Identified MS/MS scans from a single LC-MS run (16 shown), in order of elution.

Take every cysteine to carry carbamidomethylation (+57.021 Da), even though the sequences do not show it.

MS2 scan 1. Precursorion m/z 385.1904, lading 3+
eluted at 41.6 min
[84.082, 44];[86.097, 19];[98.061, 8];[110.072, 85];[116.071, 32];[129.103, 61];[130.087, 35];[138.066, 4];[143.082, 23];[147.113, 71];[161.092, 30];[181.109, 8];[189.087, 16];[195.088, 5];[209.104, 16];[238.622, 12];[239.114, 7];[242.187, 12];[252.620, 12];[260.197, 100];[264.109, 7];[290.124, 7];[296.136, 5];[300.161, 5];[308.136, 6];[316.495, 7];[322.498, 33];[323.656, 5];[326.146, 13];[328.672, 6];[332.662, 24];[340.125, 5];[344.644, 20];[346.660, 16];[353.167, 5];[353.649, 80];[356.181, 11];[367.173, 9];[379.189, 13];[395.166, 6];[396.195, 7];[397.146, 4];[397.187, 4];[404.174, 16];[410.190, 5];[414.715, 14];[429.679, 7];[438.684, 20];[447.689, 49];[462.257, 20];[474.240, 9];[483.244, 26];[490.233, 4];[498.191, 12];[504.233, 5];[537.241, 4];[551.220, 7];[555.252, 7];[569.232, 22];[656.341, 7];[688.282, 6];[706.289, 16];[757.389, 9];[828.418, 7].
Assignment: STHATGHSDIK [99%]
Modified residues: none
Formula: C47H76N16O18
Backbone bonds with an ion: 9 of 10
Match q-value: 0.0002
Protein: RNA polymerase-associated protein RTF1 (RTF1, P53064)
Position in protein: 152-162
Organism: Saccharomyces cerevisiae
Precursor neutral mass: 1152.549 Da
Fragment ions:
- 84.08: imm. K-NH3
- 86.10: imm. L/I
- 110.07: imm. H
- 129.10: y(1)-H2O
- 130.09: y(1)-NH3
- 147.11: y(1)
- 161.09: a(2)
- 181.11: internal HA-CO
- 189.09: b(2)
- 195.09: internal GH
- 209.10: internal HA
- 239.11: internal TH
- 242.19: y(2)-H2O
- 260.20: y(2)
- 296.14: internal TGH
- 300.16: y(5) 2+
- 308.14: b(3)-H2O
- 322.50: y(9) 3+
- 326.15: b(3)
- 328.67: y(6) 2+
- 340.13: internal HSD
- 346.66: b(7) 2+
- 356.18: y(10) 3+
- 367.17: internal HATG
- 397.15: internal GHSD
- 397.19: b(4)
- 414.72: y(8) 2+
- 438.68: b(9)-H2O 2+
- 447.69: b(9) 2+
- 462.26: y(4)
- 474.24: y(9)-H2O 2+
- 483.24: y(9) 2+
- 504.23: b(10) 2+
- 537.24: b(6)-H2O
- 555.25: b(6)
- 656.34: y(6)
- 757.39: y(7)
- 828.42: y(8)

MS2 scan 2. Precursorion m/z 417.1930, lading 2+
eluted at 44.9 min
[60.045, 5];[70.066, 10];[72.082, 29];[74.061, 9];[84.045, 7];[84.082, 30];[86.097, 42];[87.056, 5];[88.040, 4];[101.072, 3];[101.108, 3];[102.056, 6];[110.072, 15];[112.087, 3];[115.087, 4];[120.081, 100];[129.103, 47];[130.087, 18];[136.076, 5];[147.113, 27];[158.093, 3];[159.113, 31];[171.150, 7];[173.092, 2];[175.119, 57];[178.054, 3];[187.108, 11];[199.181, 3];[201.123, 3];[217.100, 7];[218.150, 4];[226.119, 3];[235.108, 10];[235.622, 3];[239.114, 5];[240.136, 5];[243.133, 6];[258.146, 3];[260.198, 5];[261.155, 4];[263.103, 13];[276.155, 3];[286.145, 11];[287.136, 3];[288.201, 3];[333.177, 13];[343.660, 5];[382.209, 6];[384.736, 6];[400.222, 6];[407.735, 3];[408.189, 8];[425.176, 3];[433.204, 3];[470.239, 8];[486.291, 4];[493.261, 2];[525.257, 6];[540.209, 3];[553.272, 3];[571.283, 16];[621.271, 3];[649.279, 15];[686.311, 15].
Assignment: FDTHGEK [99%]
Modified residues: none
Formula: C36H52N10O13
Backbone bonds with an ion: 6 of 6
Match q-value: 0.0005
Protein: ATP-dependent 6-phosphofructokinase subunit alpha (PFK1, P16861)
Position in protein: 907-913
Organism: Saccharomyces cerevisiae
Precursor neutral mass: 832.371 Da
Fragment ions:
- 74.06: imm. T
- 84.05: imm. E-H2O
- 84.08: imm. K-NH3
- 88.04: imm. D
- 101.11: imm. K
- 102.06: imm. E
- 110.07: imm. H
- 120.08: imm. F
- 129.10: y(1)-H2O
- 130.09: y(1)-NH3
- 147.11: y(1)
- 235.11: a(2)
- 235.62: y(4) 2+
- 258.15: y(2)-H2O
- 263.10: b(2)
- 276.16: y(2)
- 286.15: y(5) 2+
- 333.18: y(3)
- 343.66: y(6) 2+
- 408.19: p-H2O 2+
- 425.18: internal THGE
- 470.24: y(4)
- 553.27: y(5)-H2O
- 571.28: y(5)
- 686.31: y(6)

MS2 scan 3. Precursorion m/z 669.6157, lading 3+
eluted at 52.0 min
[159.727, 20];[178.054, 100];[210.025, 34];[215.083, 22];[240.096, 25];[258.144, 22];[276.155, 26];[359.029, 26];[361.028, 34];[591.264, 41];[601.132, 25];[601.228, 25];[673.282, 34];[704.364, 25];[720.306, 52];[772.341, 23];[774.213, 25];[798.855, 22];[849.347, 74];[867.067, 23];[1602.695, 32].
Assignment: EKDNADVEEQEEGEEEK [90%]
Modified residues: none
Formula: C79H123N21O40
Backbone bonds with an ion: 7 of 16
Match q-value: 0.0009
Protein: Cargo-transport protein YPP1 (YPP1, P46951)
Position in protein: 472-488
Organism: Saccharomyces cerevisiae
Precursor neutral mass: 2005.825 Da
Fragment ions:
- 258.14: b(2)
- 276.16: y(2)
- 591.26: y(5)
- 673.28: b(6)
- 720.31: y(6)
- 772.34: b(7)
- 849.35: y(7)

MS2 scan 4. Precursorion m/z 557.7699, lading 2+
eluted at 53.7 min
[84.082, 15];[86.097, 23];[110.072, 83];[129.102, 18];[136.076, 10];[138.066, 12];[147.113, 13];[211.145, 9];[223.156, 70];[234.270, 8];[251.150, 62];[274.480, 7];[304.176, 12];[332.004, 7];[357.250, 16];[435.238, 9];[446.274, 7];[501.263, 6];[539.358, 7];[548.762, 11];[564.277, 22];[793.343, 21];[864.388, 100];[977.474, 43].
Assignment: HLANDEYPR [99%]
Modified residues: none
Formula: C48H71N15O16
Backbone bonds with an ion: 5 of 8
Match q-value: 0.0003
Protein: Dolichyl-diphosphooligosaccharide--protein glycosyltransferase subunit WBP1 (WBP1, P33767)
Position in protein: 377-385
Organism: Saccharomyces cerevisiae
Precursor neutral mass: 1113.525 Da
Fragment ions:
- 86.10: imm. L/I
- 110.07: imm. H
- 136.08: imm. Y
- 223.16: a(2)
- 251.15: b(2)
- 304.18: b(3)-H2O
- 435.24: y(3)
- 548.76: p-H2O 2+
- 564.28: y(4)
- 793.34: y(6)
- 864.39: y(7)
- 977.47: y(8)

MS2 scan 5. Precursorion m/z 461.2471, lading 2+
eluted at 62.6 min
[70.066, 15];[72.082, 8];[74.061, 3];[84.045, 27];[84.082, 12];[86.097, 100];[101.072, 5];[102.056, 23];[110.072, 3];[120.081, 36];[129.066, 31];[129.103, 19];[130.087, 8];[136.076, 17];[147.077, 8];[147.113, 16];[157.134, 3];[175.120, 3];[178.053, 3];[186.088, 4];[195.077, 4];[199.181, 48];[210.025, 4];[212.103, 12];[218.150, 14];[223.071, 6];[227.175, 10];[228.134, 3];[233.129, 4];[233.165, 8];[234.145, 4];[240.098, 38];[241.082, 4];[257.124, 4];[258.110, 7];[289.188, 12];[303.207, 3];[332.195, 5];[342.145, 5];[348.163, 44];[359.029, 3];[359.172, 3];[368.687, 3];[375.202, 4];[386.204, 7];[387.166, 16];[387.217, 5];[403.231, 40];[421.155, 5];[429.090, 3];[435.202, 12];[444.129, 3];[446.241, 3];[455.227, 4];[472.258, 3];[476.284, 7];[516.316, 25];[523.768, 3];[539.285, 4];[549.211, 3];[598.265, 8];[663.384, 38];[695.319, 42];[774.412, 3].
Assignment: IIPYCQK [90%]
Modified residues: only the fixed ones
Formula: C42H68N10O11S
Backbone bonds with an ion: 4 of 6
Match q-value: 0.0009
Protein: Clathrin heavy chain (CHC1, P22137)
Position in protein: 505-511
Organism: Saccharomyces cerevisiae
Precursor neutral mass: 920.480 Da
Fragment ions:
- 70.07: imm. P
- 84.05: imm. Q-NH3
- 84.08: imm. K-NH3
- 86.10: imm. L/I
- 101.07: imm. Q
- 129.10: y(1)-H2O
- 130.09: y(1)-NH3
- 136.08: imm. Y
- 147.11: y(1)
- 199.18: a(2)
- 227.18: b(2)
- 348.16: y(5) 2+
- 421.16: internal PYC
- 435.20: y(3)
- 549.21: internal PYCQ
- 598.27: y(4)
- 695.32: y(5)

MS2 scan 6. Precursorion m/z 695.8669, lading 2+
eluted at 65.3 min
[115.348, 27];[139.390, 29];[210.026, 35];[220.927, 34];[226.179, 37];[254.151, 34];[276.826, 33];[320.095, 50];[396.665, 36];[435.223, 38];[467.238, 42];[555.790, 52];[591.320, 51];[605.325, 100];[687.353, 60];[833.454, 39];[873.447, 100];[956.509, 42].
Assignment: TTLHYAVSELEK [90%]
Modified residues: none
Formula: C62H99N15O21
Backbone bonds with an ion: 3 of 11
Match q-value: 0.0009
Protein: Xanthine phosphoribosyltransferase 1 (XPT1, P47165)
Position in protein: 121-132
Organism: Saccharomyces cerevisiae
Precursor neutral mass: 1389.719 Da
Fragment ions:
- 605.33: y(5)
- 687.35: b(6)
- 873.45: b(8)

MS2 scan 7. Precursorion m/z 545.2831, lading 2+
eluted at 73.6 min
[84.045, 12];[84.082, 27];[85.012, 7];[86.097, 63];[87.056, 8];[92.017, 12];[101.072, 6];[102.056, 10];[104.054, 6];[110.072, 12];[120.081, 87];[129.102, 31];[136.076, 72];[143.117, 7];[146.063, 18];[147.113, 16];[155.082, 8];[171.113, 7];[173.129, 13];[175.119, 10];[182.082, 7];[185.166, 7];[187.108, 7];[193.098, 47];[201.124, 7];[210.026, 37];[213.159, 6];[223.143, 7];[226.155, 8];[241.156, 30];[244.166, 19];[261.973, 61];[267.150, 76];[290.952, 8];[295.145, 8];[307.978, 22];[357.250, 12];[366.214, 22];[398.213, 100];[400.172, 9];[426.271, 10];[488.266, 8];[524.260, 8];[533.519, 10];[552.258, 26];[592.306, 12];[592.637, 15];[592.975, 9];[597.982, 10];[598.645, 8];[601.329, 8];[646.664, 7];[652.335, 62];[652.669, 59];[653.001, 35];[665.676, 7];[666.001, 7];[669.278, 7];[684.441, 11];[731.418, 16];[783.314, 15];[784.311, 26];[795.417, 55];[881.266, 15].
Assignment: FFPGM[Oxidation]HLPK [95%]
Modified residues: oxidation on M5
Formula: C53H76N12O11S
Backbone bonds with an ion: 4 of 8
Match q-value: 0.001
Protein: Anaphase-promoting complex subunit CDC16 (CDC16, P09798)
Position in protein: 594-602
Organism: Saccharomyces cerevisiae
Precursor neutral mass: 1088.552 Da
Fragment ions:
- 84.08: imm. K-NH3
- 86.10: imm. L/I
- 104.05: imm. M
- 110.07: imm. H
- 120.08: imm. F
- 129.10: y(1)-H2O
- 147.11: y(1)
- 226.16: y(2)-H2O
- 244.17: y(2)
- 267.15: a(2)
- 295.15: b(2)
- 357.25: y(3)
- 366.21: y(7)-CH4SO 2+
- 398.21: y(7) 2+
- 552.26: internal PGM[Oxidation]HL
- 731.42: y(7)-CH4SO
- 795.42: y(7)

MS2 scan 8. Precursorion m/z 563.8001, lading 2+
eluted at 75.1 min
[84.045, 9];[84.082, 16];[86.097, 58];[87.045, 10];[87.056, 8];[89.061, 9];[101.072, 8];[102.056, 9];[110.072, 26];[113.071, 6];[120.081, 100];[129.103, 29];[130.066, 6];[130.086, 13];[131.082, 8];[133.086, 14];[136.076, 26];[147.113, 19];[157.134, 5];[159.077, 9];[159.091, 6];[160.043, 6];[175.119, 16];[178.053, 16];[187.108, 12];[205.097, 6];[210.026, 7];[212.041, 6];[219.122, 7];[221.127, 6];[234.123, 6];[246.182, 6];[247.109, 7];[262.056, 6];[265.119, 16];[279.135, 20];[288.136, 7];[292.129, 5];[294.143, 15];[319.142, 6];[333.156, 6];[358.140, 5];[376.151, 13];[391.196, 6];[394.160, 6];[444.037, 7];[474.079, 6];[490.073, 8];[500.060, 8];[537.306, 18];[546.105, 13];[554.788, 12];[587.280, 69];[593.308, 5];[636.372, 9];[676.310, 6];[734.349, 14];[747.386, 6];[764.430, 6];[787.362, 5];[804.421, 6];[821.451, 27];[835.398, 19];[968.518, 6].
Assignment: GTFGQVYQVK [99%]
Modified residues: none
Formula: C52H79N13O15
Backbone bonds with an ion: 7 of 9
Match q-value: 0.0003
Protein: Serine/threonine-protein kinase SCH9 (SCH9, P11792)
Position in protein: 421-430
Organism: Saccharomyces cerevisiae
Precursor neutral mass: 1125.586 Da
Fragment ions:
- 84.05: imm. Q-NH3
- 84.08: imm. K-NH3
- 101.07: imm. Q
- 120.08: imm. F
- 129.10: y(1)-H2O
- 130.09: y(1)-NH3
- 131.08: a(2)
- 136.08: imm. Y
- 147.11: y(1)
- 159.08: b(2)
- 246.18: y(2)
- 288.14: b(3)-H2O
- 333.16: internal FGQ
- 391.20: internal QVY
- 537.31: y(4)
- 554.79: p-H2O 2+
- 636.37: y(5)
- 764.43: y(6)
- 804.42: y(7)-NH3
- 821.45: y(7)
- 968.52: y(8)
Further peaks fit a co-eluting peptide: EYTFPGEER (2+), giving y(1) 175.12, b(3) 394.16, y(5) 587.28, y(6) 734.35, y(7) 835.40

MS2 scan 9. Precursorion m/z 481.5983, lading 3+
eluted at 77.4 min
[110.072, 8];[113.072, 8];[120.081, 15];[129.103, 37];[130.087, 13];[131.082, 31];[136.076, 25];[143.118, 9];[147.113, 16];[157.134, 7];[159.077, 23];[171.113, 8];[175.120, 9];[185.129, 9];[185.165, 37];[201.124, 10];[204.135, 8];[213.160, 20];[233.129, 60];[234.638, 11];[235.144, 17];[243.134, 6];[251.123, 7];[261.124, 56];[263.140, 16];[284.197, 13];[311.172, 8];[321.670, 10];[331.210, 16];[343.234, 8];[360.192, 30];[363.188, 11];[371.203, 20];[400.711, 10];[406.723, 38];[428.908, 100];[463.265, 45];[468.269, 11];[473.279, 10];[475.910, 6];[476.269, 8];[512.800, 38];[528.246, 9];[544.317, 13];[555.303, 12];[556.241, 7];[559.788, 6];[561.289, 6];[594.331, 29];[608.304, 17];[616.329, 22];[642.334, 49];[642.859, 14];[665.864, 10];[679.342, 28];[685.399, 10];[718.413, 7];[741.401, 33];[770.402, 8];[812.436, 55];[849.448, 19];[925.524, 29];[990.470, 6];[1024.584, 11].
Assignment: ASPYVIAVSSHGVR [99%]
Modified residues: none
Formula: C64H103N19O19
Backbone bonds with an ion: 11 of 13
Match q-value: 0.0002
Protein: High-affinity glutamine permease (GNP1, P48813)
Position in protein: 418-431
Organism: Saccharomyces cerevisiae
Precursor neutral mass: 1441.773 Da
Fragment ions:
- 110.07: imm. H
- 131.08: a(2)
- 136.08: imm. Y
- 143.12: internal AV-CO
- 157.13: internal IA-CO
- 159.08: b(2)
- 171.11: internal AV
- 175.12: y(1)
- 185.13: internal IA
- 185.17: internal VI-CO
- 213.16: internal VI
- 233.13: internal PY-CO
- 234.64: y(4) 2+
- 235.14: internal YV-CO
- 261.12: internal PY
- 263.14: internal YV
- 284.20: internal VIA
- 321.67: y(6) 2+
- 331.21: y(3)
- 360.19: internal PYV
- 371.20: y(7) 2+
- 406.72: y(8) 2+
- 428.91: y(12) 3+
- 463.27: y(9) 2+
- 468.27: y(4)
- 473.28: internal PYVI
- 512.80: y(10) 2+
- 544.32: internal PYVIA
- 555.30: y(5)
- 594.33: y(11) 2+
- 642.33: y(6)
- 642.86: y(12) 2+
- 741.40: y(7)
- 812.44: y(8)
- 925.52: y(9)
- 1024.58: y(10)

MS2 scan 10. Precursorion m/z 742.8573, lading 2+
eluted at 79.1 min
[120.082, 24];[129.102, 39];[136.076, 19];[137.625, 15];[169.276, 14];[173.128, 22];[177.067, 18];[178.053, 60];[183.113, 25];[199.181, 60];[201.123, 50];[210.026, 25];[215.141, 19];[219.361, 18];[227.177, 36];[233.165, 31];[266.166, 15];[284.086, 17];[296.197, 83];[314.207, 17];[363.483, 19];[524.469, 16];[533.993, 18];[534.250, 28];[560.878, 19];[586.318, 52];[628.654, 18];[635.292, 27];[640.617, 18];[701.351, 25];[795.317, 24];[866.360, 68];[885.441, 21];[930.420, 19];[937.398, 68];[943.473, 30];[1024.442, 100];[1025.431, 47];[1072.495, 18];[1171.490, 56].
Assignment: VTLFSAACTSGNEK [99%]
Modified residues: only the fixed ones
Formula: C62H101N17O23S
Backbone bonds with an ion: 8 of 13
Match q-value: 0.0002
Protein: Alanine/arginine aminopeptidase (AAP1, P37898)
Position in protein: 646-659
Organism: Saccharomyces cerevisiae
Precursor neutral mass: 1483.700 Da
Fragment ions:
- 120.08: imm. F
- 129.10: y(1)-H2O
- 173.13: a(2)
- 183.11: b(2)-H2O
- 201.12: b(2)
- 296.20: b(3)-H2O
- 314.21: b(3)
- 534.25: y(5)
- 635.29: y(6)
- 795.32: y(7)
- 866.36: y(8)
- 937.40: y(9)
- 1024.44: y(10)
- 1171.49: y(11)

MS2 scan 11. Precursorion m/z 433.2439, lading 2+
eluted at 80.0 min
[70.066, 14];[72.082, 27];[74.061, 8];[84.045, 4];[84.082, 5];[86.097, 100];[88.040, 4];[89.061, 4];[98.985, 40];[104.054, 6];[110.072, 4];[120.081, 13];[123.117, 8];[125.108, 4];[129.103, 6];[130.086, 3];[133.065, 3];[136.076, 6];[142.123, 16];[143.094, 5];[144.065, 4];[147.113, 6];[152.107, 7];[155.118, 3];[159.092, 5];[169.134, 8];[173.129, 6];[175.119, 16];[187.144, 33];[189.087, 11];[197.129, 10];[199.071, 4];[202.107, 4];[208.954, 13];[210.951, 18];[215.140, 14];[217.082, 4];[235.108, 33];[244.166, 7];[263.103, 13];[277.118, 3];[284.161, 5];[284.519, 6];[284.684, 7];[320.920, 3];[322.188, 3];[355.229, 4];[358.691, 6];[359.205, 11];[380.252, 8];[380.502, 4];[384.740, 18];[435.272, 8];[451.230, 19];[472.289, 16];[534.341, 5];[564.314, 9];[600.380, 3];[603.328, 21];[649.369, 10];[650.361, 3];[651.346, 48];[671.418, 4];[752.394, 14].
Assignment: LTSIFER [99%]
Modified residues: none
Formula: C39H64N10O12
Backbone bonds with an ion: 5 of 6
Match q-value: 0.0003
Protein: 26S proteasome regulatory subunit RPN2 (RPN2, P32565)
Position in protein: 133-139
Organism: Saccharomyces cerevisiae
Precursor neutral mass: 864.473 Da
Fragment ions:
- 74.06: imm. T
- 84.05: imm. E-H2O
- 86.10: imm. L/I
- 120.08: imm. F
- 175.12: y(1)
- 187.14: a(2)
- 197.13: b(2)-H2O
- 215.14: b(2)
- 284.16: b(3)-H2O
- 451.23: y(3)
- 564.31: y(4)
- 651.35: y(5)
- 752.39: y(6)

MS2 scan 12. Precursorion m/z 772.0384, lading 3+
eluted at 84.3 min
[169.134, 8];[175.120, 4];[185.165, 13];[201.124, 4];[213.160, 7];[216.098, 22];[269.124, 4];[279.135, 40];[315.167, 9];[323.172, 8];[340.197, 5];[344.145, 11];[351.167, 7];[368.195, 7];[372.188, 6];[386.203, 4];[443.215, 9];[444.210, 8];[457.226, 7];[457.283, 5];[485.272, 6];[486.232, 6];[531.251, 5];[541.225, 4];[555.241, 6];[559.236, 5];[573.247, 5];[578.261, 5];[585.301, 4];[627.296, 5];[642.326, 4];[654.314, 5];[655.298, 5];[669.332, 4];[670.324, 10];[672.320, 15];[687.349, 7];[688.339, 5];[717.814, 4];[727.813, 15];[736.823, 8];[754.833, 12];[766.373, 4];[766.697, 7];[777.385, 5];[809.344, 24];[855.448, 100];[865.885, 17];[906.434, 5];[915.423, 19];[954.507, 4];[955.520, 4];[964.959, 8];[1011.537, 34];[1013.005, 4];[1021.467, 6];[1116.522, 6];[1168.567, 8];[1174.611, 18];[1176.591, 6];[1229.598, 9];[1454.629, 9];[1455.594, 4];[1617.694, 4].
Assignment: LGSQVVLYGNDFDEAKAECAK [90%]
Modified residues: only the fixed ones
Formula: C100H156N26O35S
Backbone bonds with an ion: 9 of 20
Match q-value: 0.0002
Protein: Threonine dehydratase, mitochondrial (ILV1, P00927)
Position in protein: 171-191
Organism: Saccharomyces cerevisiae
Precursor neutral mass: 2313.093 Da
Fragment ions:
- 201.12: y(2)-NH3
- 315.17: internal SQV
- 368.20: b(4)-H2O
- 372.19: internal GSQV
- 386.20: b(4)
- 444.21: internal DEAK
- 485.27: b(5)
- 578.26: y(5)
- 688.34: y(6)-H2O
- 727.81: y(13) 2+
- 766.37: p-NH3 3+
- 777.39: y(7)
- 809.34: y(14) 2+
- 865.89: y(15) 2+
- 906.43: y(8)
- 915.42: y(16) 2+
- 964.96: y(17) 2+
- 1021.47: y(9)
- 1454.63: y(13)
- 1617.69: y(14)

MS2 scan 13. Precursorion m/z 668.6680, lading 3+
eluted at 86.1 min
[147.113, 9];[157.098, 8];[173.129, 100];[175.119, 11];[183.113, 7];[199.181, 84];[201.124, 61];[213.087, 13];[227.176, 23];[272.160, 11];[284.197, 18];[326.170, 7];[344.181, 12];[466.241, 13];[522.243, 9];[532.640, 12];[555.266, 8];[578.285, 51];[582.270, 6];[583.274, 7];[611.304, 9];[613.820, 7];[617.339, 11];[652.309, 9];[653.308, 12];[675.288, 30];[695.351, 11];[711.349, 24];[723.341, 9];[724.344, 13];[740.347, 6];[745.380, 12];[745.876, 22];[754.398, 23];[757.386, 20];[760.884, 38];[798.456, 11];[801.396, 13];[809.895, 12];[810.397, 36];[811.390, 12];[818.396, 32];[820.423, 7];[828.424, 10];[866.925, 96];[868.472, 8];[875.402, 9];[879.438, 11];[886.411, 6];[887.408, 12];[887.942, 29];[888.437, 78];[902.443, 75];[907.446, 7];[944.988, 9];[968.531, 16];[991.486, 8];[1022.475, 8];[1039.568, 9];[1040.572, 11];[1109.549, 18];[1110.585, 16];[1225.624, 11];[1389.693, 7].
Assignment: SIAPDVPRDELAESFTEK [99%]
Modified residues: none
Formula: C87H138N22O32
Backbone bonds with an ion: 9 of 17
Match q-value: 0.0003
Protein: Sister chromatid cohesion protein PDS5 (PDS5, Q04264)
Position in protein: 865-882
Organism: Saccharomyces cerevisiae
Precursor neutral mass: 2002.982 Da
Fragment ions:
- 147.11: y(1)
- 173.13: a(2)
- 183.11: b(2)-H2O
- 201.12: b(2)
- 272.16: b(3)
- 578.29: y(15) 3+
- 611.30: y(5)
- 711.35: y(12) 2+
- 740.35: y(6)
- 760.88: y(13) 2+
- 811.39: y(7)
- 818.40: y(14) 2+
- 866.93: y(15) 2+
- 902.44: y(16) 2+
- 907.45: y(8)-NH3

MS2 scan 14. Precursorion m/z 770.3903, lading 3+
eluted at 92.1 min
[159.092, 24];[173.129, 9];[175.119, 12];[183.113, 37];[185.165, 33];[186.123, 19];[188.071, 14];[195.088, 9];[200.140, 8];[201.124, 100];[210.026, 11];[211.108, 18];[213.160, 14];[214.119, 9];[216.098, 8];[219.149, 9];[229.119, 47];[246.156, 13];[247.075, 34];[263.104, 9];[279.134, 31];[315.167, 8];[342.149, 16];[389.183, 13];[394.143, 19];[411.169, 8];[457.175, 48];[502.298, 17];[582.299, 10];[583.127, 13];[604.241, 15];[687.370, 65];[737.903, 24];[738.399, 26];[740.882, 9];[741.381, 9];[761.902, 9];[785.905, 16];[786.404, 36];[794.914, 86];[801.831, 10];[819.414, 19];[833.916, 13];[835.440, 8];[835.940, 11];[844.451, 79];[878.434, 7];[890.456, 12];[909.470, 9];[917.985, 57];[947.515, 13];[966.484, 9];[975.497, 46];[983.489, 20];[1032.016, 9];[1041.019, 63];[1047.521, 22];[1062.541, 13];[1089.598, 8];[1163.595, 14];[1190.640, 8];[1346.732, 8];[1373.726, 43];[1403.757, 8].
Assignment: EVMDFVNTPLTDKTTDEVVR [90%]
Modified residues: none
Formula: C99H161N25O36S
Backbone bonds with an ion: 13 of 19
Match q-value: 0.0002
Protein: RNA polymerase-associated protein RTF1 (RTF1, P53064)
Position in protein: 364-383
Organism: Saccharomyces cerevisiae
Precursor neutral mass: 2308.149 Da
Fragment ions:
- 175.12: y(1)
- 186.12: internal VN-CO
- 201.12: a(2)
- 211.11: b(2)-H2O
- 214.12: internal VN
- 216.10: internal NT
- 229.12: b(2)
- 247.08: internal MD
- 263.10: internal DF
- 315.17: internal VNT
- 342.15: b(3)-H2O
- 394.14: internal MDF
- 457.18: b(4)-H2O
- 502.30: y(4)
- 582.30: y(10) 2+
- 604.24: b(5)-H2O
- 687.37: y(12) 2+
- 737.90: y(13) 2+
- 738.40: y(13) 2+ isotope
- 785.91: y(14)-H2O 2+
- 786.40: y(14)-NH3 2+
- 794.91: y(14) 2+
- 819.41: y(7)
- 835.44: y(15)-H2O 2+
- 835.94: y(15)-NH3 2+
- 844.45: y(15) 2+
- 909.47: y(16)-NH3 2+
- 917.99: y(16) 2+
- 947.52: y(8)
- 966.48: y(17)-H2O 2+
- 975.50: y(17) 2+
- 1032.02: y(18)-H2O 2+
- 1041.02: y(18) 2+
- 1062.54: y(9)
- 1163.60: y(10)
- 1373.73: y(12)

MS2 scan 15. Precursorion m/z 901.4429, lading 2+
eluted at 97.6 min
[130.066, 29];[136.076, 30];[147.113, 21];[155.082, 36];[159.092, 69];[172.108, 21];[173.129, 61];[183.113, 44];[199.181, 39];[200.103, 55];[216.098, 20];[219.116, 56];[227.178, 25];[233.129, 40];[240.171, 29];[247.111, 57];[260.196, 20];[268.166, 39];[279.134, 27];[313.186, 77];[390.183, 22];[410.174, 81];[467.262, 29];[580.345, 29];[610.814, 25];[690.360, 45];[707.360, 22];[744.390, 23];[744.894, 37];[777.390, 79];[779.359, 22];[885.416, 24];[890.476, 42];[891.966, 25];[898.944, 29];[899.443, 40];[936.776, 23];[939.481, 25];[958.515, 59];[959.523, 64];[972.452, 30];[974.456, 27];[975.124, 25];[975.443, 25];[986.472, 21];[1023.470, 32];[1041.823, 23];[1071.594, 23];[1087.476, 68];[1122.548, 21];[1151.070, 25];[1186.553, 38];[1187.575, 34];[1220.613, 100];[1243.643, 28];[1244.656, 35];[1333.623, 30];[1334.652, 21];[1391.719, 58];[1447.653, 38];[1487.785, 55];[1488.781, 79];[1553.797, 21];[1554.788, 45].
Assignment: LLQNFVDSSVETM[Oxidation]FR [90%]
Modified residues: oxidation on M13
Formula: C79H124N20O26S
Backbone bonds with an ion: 7 of 14
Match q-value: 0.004
Protein: Sporulation-specific chitinase 2 (CTS2, Q06350)
Position in protein: 198-212
Organism: Saccharomyces cerevisiae
Precursor neutral mass: 1800.871 Da
Fragment ions:
- 199.18: a(2)
- 227.18: b(2)
- 779.36: y(13)-H2O 2+
- 885.42: y(7)
- 972.45: y(8)
- 1087.48: y(9)
- 1122.55: y(10)-CH4SO
- 1186.55: y(10)
- 1333.62: y(11)
- 1447.65: y(12)

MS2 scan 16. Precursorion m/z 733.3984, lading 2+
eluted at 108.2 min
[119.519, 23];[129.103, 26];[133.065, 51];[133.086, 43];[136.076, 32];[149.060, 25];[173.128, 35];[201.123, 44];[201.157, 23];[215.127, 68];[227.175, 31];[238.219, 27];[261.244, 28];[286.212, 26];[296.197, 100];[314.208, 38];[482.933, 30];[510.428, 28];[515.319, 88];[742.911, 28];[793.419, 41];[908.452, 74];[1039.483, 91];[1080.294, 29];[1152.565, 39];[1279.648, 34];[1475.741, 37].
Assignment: LSILMDMFPAISK [99%]
Modified residues: none
Formula: C67H112N14O18S2
Backbone bonds with an ion: 6 of 12
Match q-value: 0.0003
Protein: Endonuclease CUE2 (CUE2, P36075)
Position in protein: 13-25
Organism: Saccharomyces cerevisiae
Precursor neutral mass: 1464.782 Da
Fragment ions:
- 129.10: y(1)-H2O
- 173.13: a(2)
- 201.12: b(2)
- 227.18: internal IL
- 286.21: a(3)
- 296.20: b(3)-H2O
- 314.21: b(3)
- 515.32: y(5)
- 793.42: y(7)
- 908.45: y(8)
- 1039.48: y(9)
- 1152.57: y(10)

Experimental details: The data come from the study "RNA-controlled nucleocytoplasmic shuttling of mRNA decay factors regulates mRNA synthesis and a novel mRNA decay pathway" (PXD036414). Species of origin: Saccharomyces cerevisiae. The study asks how nucleocytoplasmic shuttling of the yeast mRNA decay factor Xrn1, imported by the karyopherin Kap120 through two nuclear localization sequences, controls mRNA synthesis and decay. Proteomics runs profile the interactome of FLAG-tagged Xrn1 purified from yeast. Experimental condition: treatment: anti-FLAG pull-down (bait Xrn1-FLAG); extract: SDS-PAGE in-gel tryptic digest. The protease here was trypsin. Data were collected with HCD fragmentation on Q Exactive.